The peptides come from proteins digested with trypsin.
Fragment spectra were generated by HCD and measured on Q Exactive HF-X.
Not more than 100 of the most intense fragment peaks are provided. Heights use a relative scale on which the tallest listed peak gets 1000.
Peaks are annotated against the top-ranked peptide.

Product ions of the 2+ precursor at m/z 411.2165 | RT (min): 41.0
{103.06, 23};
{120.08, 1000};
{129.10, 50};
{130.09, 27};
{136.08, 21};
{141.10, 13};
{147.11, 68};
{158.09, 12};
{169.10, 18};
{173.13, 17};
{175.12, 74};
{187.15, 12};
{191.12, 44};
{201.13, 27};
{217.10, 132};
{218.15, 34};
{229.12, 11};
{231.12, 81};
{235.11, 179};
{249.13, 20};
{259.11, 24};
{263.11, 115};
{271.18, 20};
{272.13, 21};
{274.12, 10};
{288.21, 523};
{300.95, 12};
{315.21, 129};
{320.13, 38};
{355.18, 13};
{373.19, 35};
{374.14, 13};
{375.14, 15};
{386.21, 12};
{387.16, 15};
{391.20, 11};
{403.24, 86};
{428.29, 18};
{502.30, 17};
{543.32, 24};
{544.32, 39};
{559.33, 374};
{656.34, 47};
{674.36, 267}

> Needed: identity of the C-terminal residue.
That is arginine (R).

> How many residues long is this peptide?
7 residues long.

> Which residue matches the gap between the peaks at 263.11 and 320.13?
Here the gap is 57.02, a match for glycine (G) with its residue mass of 57.02.

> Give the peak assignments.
{"F immonium": 120.08, "y1-NH3": 158.09, "y1": 175.12, "internal DI-CO": 201.13, "internal DI": 229.12, "a2": 235.11, "b2": 263.11, "y2-NH3": 271.18, "internal DGV": 272.13, "y2": 288.21, "b3": 320.13, "y3-NH3": 386.21, "internal DGVD": 387.16, "y3": 403.24, "y4": 502.30, "y5": 559.33, "y6-H2O": 656.34, "y6": 674.36}

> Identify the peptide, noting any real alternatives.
{"FDGVDIR": 0.99}